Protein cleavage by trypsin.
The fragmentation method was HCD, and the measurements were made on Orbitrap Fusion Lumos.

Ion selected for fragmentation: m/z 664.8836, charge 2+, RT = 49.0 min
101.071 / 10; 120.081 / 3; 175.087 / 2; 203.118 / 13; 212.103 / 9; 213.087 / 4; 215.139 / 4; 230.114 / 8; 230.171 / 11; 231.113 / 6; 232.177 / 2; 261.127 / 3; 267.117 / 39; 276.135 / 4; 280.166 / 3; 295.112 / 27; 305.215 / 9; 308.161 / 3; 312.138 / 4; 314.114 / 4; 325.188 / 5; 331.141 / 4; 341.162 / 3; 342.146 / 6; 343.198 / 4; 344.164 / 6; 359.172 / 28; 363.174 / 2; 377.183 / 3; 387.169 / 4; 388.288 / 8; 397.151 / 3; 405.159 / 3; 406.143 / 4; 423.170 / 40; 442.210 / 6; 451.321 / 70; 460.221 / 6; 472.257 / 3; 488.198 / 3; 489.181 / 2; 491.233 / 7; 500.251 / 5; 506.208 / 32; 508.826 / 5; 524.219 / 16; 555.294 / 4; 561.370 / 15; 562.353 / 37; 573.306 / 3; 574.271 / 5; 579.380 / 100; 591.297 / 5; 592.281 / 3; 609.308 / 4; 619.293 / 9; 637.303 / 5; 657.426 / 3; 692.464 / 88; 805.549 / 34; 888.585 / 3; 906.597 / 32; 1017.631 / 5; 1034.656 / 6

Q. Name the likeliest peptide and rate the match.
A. M[+15.9949]FQTLIQK[+304.2071] (very strong, 99%)

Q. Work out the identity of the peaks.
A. 101.071 [imm Q], 120.081 [imm F], 212.103 [int(QT-H2O)], 215.139 [int(TL)], 230.114 [int(QT)], 231.113 [b2-CH4SO], 267.117 [a2], 276.135 [int(FQ)], 295.112 [b2], 305.215 [cleaved tag], 325.188 [int(QTL-H2O)], 343.198 [int(QTL)], 359.172 [b3-CH4SO], 377.183 [int(FQT)], 405.159 [b3-H2O], 406.143 [b3-NH3], 423.170 [b3], 451.321 [y1], 460.221 [b4-CH4SO], 506.208 [b4-H2O], 508.826 [y6-H2O^2], 524.219 [b4], 561.370 [y2-H2O], 562.353 [y2-NH3], 573.306 [b5-CH4SO], 579.380 [y2], 609.308 [a5], 619.293 [b5-H2O], 637.303 [b5], 692.464 [y3], 805.549 [y4], 888.585 [y5-H2O], 906.597 [y5], 1017.631 [y6-NH3], 1034.656 [y6]